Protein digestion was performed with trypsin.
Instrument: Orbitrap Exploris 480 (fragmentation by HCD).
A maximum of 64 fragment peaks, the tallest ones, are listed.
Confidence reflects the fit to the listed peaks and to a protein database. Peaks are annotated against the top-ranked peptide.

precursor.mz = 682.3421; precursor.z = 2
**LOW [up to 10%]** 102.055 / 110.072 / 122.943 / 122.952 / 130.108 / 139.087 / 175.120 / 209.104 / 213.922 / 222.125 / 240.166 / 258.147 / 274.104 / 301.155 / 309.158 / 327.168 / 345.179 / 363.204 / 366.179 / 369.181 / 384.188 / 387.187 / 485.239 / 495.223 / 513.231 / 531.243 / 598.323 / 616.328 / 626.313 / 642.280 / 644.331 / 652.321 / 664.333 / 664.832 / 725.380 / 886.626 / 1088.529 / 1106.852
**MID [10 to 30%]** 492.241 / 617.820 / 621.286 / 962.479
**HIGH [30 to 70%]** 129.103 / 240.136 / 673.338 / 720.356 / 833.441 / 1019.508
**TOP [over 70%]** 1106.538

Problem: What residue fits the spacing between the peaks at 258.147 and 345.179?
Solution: The step is 87.032; serine (S) has residue mass 87.032 and matches it.

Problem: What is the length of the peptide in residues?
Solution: Its length is 12 residues.

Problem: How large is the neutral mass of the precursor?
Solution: 1362.670 Da, which is the difference m/z − 1.00728 multiplied by 2.

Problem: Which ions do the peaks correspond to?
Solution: 175.12 -> y1 +R; 363.20 -> y3 +TS; 492.24 -> y4 +E; 621.29 -> y5 +E; 720.36 -> y6 +V; 833.44 -> y7 +I; 962.48 -> y8 +E; 1019.51 -> y9 +G; 1106.54 -> y10 +S; 617.82 -> y11^2 +K; 258.15 -> b2 +EK; 345.18 -> b3 +S; 531.24 -> b5 +GE; 644.33 -> b6 +I; 1088.53 -> y10-18; 240.14 -> b2-18; 327.17 -> b3-18; 384.19 -> b4-18; 513.23 -> b5-18; 626.31 -> b6-18; 725.38 -> b7-18; 102.06 -> a1; 673.34 -> precursor-18^2; 274.10 -> int. SGE; 387.19 -> int. SGEI

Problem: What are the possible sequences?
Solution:
- EKSGEIVEETSR - firm, 99%

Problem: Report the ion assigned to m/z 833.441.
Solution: The ion at m/z 833.441 is y7, corresponding to the last 7 residues (IVEETSR), charge 1+.

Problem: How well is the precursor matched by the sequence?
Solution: theoretical_mz=682.3386; error=+5.1 ppm.

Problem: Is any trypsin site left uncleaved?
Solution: The enzyme failed to cut after K2, giving a count of 1.